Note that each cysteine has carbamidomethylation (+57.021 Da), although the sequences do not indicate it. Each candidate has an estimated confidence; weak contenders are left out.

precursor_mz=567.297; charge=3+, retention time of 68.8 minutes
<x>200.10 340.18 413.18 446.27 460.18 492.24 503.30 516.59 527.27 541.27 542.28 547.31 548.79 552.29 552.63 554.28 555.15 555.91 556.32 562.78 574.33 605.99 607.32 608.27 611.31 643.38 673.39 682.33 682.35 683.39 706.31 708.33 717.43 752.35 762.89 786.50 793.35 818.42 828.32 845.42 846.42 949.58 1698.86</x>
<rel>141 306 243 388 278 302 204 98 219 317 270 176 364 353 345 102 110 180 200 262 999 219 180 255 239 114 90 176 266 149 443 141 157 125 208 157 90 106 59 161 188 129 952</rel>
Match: AINFAMTSFLTTGGIR 60%; something else 40%
Precursor neutral mass: 1698.869 Da
Explained peaks:
503.30,y5+
717.43,y7+

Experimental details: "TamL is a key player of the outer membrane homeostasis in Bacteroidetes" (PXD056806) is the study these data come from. The sample comes from Flavobacterium johnsoniae. The sample: medium: CYE medium. Peptides were produced with trypsin as the protease. The mass spectrometer was timsTOF Pro.